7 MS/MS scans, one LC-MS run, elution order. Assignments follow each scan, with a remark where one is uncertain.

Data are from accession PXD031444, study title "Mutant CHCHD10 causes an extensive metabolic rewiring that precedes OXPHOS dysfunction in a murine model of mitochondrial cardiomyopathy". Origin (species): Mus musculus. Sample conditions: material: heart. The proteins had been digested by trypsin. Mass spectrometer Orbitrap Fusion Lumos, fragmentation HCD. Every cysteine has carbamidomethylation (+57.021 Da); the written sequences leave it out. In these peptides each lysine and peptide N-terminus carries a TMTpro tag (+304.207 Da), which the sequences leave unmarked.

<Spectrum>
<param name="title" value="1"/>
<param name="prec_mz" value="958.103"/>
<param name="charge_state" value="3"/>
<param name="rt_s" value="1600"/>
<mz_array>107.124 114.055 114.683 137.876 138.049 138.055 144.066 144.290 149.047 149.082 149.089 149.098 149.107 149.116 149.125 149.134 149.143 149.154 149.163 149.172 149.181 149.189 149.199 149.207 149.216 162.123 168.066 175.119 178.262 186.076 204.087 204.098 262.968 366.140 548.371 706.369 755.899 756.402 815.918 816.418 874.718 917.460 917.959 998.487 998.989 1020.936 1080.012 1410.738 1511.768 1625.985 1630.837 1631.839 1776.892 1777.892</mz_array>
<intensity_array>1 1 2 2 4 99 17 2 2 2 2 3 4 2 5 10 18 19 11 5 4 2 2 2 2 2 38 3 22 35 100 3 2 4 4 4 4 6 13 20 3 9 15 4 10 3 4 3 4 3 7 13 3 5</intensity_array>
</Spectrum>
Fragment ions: no assignments
Ranking: no peptide assigned
Precursor neutral mass: 2871.287 Da

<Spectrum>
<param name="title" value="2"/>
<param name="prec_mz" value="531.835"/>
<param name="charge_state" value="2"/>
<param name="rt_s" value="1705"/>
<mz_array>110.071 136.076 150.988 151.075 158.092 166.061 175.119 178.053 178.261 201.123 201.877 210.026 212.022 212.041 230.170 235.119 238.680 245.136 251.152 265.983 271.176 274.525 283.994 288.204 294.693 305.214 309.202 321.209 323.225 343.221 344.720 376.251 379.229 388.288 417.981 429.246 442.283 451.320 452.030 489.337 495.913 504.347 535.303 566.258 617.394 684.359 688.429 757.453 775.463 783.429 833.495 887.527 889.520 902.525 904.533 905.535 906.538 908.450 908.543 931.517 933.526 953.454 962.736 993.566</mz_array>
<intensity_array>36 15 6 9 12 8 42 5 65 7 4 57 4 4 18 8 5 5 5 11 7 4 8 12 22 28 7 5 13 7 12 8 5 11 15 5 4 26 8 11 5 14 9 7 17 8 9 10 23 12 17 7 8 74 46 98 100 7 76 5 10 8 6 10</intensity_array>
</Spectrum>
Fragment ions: y1 +R 175.119 | y2 +I 288.204 | b1 +A 376.251 | b2 +I 489.337 | b3 +Q 617.394 | b4 +A 688.429 | b5 +S 775.463 | y1-17 158.092 | y2-17 271.176 | y4-17 429.246 | b5-18 757.453 | intact tag 305.214
Ranking:
  AIQASIR - weak
  ALQASLR - weak
Leucine and isoleucine cannot be told apart here.
Precursor neutral mass: 1061.655 Da

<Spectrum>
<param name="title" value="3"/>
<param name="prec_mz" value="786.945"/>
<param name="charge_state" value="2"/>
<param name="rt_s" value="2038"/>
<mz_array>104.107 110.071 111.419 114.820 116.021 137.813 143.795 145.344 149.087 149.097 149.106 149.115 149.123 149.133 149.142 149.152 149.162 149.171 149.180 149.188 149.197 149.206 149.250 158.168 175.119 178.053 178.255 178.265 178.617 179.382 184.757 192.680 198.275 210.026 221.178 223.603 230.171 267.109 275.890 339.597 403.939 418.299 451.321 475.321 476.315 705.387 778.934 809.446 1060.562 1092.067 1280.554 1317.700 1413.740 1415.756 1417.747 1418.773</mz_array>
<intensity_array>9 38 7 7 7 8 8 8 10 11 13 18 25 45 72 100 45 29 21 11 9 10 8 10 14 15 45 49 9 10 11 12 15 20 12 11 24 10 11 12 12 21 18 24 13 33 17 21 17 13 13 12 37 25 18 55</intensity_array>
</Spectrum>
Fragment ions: no assignments
Ranking: not identified
Precursor neutral mass: 1571.875 Da

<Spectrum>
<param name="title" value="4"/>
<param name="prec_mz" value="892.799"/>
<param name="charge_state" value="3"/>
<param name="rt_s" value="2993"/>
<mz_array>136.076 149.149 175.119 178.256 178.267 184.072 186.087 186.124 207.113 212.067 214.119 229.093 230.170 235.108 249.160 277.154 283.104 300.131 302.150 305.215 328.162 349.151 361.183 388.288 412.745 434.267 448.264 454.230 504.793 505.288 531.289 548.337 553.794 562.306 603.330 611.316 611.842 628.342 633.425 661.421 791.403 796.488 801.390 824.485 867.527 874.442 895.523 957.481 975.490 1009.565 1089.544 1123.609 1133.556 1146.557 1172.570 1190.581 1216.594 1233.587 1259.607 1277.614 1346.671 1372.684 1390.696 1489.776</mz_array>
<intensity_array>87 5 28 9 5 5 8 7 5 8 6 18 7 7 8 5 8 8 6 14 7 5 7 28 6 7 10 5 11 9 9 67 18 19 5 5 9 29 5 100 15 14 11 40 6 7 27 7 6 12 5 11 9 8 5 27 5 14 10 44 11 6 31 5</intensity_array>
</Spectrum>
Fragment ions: no assignments
Ranking: none found
Precursor neutral mass: 2675.375 Da

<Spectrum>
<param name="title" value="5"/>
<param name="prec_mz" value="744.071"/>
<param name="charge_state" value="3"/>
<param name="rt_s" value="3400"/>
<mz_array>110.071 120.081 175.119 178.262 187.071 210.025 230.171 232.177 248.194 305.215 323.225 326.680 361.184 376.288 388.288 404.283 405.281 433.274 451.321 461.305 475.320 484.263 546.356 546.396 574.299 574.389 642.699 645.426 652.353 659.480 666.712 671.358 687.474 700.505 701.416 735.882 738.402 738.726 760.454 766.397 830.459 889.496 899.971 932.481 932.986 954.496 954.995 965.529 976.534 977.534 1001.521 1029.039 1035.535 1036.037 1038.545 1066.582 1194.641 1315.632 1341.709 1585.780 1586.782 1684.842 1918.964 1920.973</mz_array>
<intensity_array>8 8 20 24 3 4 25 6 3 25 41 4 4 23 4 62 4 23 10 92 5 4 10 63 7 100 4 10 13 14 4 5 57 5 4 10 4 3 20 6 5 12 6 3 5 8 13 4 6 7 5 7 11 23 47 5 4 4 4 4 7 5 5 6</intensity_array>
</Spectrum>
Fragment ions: no assignments
Ranking: unidentified
Precursor neutral mass: 2229.191 Da

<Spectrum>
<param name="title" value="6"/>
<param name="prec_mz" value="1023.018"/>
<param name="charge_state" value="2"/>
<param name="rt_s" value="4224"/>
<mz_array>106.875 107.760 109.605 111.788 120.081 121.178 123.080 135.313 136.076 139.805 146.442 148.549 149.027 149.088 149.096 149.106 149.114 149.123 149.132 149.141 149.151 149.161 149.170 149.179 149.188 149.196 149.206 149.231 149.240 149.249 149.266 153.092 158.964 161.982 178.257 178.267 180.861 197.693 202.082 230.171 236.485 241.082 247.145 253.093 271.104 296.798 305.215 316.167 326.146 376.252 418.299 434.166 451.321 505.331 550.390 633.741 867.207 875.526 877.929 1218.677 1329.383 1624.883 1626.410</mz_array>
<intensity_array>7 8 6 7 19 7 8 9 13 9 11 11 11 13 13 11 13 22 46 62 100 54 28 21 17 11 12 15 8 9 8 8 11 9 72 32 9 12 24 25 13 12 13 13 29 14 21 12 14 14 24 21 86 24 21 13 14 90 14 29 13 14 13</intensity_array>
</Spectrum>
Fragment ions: no assignments
Ranking: no peptide assigned
Precursor neutral mass: 2044.021 Da

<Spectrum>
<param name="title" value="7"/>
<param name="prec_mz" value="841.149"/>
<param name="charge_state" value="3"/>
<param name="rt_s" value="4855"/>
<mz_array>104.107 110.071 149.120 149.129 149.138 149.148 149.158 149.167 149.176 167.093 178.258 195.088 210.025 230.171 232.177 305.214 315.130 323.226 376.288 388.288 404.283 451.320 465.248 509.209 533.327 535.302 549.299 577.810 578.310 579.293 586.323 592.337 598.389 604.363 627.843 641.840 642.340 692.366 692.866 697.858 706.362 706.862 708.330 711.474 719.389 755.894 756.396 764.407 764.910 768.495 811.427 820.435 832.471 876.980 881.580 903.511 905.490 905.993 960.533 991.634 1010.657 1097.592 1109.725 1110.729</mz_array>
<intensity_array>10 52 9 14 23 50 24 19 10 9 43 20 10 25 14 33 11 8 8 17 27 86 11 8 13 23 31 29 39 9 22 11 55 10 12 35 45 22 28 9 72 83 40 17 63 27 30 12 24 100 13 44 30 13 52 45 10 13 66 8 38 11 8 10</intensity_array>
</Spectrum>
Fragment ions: no assignments
Ranking: no confident match
Precursor neutral mass: 2520.425 Da